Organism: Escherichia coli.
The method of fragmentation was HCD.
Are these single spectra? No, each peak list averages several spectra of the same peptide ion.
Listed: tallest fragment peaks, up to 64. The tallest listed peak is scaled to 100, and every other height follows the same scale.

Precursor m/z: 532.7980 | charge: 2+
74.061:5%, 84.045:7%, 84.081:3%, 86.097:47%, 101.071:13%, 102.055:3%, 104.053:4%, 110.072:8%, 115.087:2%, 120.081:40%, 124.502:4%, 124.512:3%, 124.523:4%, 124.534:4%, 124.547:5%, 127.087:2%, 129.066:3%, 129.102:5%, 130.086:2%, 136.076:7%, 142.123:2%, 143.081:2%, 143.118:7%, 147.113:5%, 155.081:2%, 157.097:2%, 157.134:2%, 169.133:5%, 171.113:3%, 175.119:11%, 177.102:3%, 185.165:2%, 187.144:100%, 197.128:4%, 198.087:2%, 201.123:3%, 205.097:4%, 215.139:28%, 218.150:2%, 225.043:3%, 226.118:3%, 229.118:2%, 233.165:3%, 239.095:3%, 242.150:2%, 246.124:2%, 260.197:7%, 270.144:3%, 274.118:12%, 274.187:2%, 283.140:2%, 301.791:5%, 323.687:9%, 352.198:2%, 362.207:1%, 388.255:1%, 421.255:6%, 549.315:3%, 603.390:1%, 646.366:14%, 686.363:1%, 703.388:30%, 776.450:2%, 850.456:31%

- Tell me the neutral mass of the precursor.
  1063.581 Da = 2 × (m/z − 1.00728).

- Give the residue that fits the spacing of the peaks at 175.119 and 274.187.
  Subtraction gives 99.068, which matches the residue mass of valine (V) (99.068).

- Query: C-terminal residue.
  R = arginine.

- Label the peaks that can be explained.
  a1+ at 74.06, immonium Q-NH3 at 84.05, immonium L/I at 86.10, immonium Q at 101.07, immonium F at 120.08, internal GP-CO at 127.09, internal GP at 155.08, y1+ at 175.12, internal FG-CO at 177.10, a2+ at 187.14, b2-H2O+ at 197.13, internal FG at 205.10, b2+ at 215.14, internal PQ at 226.12, y2+ at 274.19, internal GPQ at 283.14, y5++ at 323.69, y6++ at 352.20, b3+ at 362.21, y3+ at 421.26, y4+ at 549.32, y5+ at 646.37, y6-NH3+ at 686.36, y6+ at 703.39, y7+ at 850.46

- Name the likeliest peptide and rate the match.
  TLFGPQFVR, confident, 99%

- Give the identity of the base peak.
  It is a2+ at m/z 187.144: the first 2 residues (TL), charge 1+, minus CO.

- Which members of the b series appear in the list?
  b2 and b3.

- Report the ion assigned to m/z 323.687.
  The peak at m/z 323.687 is assigned to y5++, which represents the last 5 residues (PQFVR), charge 2+.

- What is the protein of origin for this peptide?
  Orotidine 5'-phosphate decarboxylase (pyrF, P08244), residues 51 to 59.